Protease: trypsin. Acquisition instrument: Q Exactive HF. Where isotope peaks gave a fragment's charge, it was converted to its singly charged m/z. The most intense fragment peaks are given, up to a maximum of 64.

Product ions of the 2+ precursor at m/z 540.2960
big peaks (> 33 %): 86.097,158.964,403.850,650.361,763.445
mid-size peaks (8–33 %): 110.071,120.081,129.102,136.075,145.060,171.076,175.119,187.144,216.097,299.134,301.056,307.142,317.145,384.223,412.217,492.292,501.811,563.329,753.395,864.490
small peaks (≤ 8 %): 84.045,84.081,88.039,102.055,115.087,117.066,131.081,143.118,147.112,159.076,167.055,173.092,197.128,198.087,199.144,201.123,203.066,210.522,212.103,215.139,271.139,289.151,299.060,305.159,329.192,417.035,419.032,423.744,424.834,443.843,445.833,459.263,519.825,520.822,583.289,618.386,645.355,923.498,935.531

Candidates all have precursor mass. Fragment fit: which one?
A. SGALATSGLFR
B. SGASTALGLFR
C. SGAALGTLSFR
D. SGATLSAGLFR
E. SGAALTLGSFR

It is D, SGATLSAGLFR.

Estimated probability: 99%
Interpreted peaks: y1 = 175.119 | y4 = 492.292 | y5 = 563.329 | y6 = 650.361 | y7 = 763.445 | y8 = 864.490 | y9 = 935.531 | b2 = 145.060 | b3 = 216.097 | b4 = 317.145 | y2-17 = 305.159 | y8-18^2 = 423.744 | y9-18^2 = 459.263 | b3-18 = 198.087 | b4-18 = 299.134 | b5-18 = 412.217 | a2 = 117.066 | a4 = 289.151 | internal-SA-28 = 131.081 | internal-SA = 159.076 | internal-AT = 173.092 | internal-TL-28 = 187.144 | internal-TL-18 = 197.128 | internal-LS = 201.123 | internal-TL = 215.139 | immonium L/I = 86.097 | immonium F = 120.081